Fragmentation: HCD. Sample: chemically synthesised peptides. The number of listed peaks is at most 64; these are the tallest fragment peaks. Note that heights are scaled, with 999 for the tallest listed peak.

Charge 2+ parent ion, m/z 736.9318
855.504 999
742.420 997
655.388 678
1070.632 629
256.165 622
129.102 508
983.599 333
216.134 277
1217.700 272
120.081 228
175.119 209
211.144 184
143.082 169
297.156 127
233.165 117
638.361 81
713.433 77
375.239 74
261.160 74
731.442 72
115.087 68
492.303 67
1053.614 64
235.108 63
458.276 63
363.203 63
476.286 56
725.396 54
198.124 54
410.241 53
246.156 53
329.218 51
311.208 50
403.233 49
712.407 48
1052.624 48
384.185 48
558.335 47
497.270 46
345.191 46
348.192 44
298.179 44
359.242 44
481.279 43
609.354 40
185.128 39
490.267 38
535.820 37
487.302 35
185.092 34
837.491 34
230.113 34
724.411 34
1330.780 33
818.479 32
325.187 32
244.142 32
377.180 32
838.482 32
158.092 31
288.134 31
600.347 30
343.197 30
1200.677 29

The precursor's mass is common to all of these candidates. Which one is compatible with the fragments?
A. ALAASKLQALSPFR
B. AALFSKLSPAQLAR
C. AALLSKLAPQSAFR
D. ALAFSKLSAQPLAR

Pick B, AALFSKLSPAQLAR.

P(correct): 99%
Assigned peaks: a2 = 115.087, F immonium = 120.081, b2 = 143.082, y1-NH3 = 158.092, y1 = 175.119, internal SP = 185.092, internal AL = 185.128, internal SK-H2O = 198.124, internal SK = 216.134, internal LF-CO = 233.165, internal FS = 235.108, y2 = 246.156, b3 = 256.165, internal LF = 261.160, internal PAQ = 297.156, internal LSP = 298.179, internal SKL-H2O = 311.208, internal SKL = 329.218, internal LFS = 348.192, y3 = 359.242, y7-NH3 2+ = 363.203, a4 = 375.239, internal SPAQ = 384.185, b4 = 403.233, internal PAQL = 410.241, internal LFSK = 476.286, internal PAQLA = 481.279, y4 = 487.302, b5 = 490.267, y9 2+ = 492.303, y10 2+ = 535.820, y5 = 558.335, b6-H2O = 600.347, y11 2+ = 609.354, y6-NH3 = 638.361, y6 = 655.388, b7-H2O = 713.433, y7-H2O = 724.411, y7-NH3 = 725.396, b7 = 731.442, y7 = 742.420, b8 = 818.479, y8-H2O = 837.491, y8-NH3 = 838.482, y8 = 855.504, y9 = 983.599, y10-H2O = 1052.624, y10-NH3 = 1053.614, y10 = 1070.632, y11-NH3 = 1200.677, y11 = 1217.700, y12 = 1330.780